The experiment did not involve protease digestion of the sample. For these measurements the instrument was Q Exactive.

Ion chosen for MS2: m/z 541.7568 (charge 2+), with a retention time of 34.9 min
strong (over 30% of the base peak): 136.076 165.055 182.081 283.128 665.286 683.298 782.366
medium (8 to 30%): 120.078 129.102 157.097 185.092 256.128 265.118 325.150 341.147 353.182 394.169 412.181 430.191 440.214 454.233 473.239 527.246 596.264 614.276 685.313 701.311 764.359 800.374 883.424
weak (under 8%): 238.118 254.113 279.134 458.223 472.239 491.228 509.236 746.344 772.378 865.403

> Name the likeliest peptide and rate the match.
SPASSPSSVTY [high, 95%]

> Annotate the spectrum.
182.081 = y1, 283.128 = y2, 683.298 = b8-H2O, 136.076 = imm. Y, 782.366 = b9-H2O, 701.311 = b8, 412.181 = b5-H2O, 800.374 = b9, 430.191 = b5, 256.128 = b3, 185.092 = b2, 883.424 = b10-H2O, 527.246 = b6, 265.118 = y2-H2O, 157.097 = a2, 440.214 = int(PASSP), 596.264 = b7-H2O, 614.276 = b7, 325.150 = b4-H2O, 509.236 = b6-H2O, 238.118 = b3-H2O, 472.239 = int(PSSVT), 772.378 = a9

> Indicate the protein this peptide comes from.
Peroxisome proliferator-activated receptor alpha (PPARA, Q07869), residues 73 to 83.

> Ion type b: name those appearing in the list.
b2, b3, b5, b6, b7, b8 and b9.

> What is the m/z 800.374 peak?
The ion at m/z 800.374 is b9, corresponding to the first 9 residues (SPASSPSSV), charge 1+.

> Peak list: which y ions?
y1 and y2.